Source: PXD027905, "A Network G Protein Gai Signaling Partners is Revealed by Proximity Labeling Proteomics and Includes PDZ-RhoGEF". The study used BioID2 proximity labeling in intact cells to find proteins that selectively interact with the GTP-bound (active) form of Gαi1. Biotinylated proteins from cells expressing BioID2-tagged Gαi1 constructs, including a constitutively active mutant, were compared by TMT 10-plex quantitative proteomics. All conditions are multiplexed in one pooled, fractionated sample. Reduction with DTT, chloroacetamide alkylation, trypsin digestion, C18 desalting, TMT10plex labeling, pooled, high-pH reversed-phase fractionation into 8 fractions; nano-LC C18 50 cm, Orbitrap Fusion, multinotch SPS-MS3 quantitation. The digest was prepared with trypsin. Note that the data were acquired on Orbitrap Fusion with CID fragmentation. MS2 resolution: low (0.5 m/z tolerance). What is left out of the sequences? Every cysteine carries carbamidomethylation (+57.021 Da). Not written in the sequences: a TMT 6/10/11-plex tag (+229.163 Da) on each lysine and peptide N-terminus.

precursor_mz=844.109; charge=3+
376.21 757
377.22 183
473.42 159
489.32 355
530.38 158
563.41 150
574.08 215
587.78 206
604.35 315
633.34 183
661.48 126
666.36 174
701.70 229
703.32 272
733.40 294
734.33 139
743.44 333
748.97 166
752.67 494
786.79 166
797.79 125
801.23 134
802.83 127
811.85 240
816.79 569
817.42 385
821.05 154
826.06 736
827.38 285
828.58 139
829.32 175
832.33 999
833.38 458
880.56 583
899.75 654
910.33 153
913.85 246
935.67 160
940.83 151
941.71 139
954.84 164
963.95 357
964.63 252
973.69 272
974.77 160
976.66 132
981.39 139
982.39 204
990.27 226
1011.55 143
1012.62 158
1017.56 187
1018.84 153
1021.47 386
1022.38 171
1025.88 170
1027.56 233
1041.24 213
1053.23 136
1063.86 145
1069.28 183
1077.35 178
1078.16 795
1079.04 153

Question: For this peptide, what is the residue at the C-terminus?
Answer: Lysine, K.

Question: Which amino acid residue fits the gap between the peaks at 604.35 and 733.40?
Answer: A gap of 129.05 fits glutamate (E), residue mass 129.04.

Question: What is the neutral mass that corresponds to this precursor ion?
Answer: Result 2529.305 Da; calc: (m/z − 1.00728) × 3.

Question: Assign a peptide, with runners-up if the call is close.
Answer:
1. SEHIVSEYIDTFFEDLK (99%)

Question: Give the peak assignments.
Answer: 376.21 = y1 +K | 489.32 = y2 +L | 604.35 = y3 +D | 733.40 = y4 +E | 880.56 = y5 +F | 1027.56 = y6 +F | 1011.55 = b7 | 587.78 = b8(2+) +Y | 752.67 = b11(2+) +IDT | 826.06 = b12(2+) +F | 899.75 = b13(2+) +F | 963.95 = b14(2+) +E | 1021.47 = b15(2+) +D | 1078.16 = b16(2+) +L | 743.44 = b11-H2O(2+) | 1012.62 = b15-H2O(2+) | 377.22 = y1 isotope | 734.33 = y4 isotope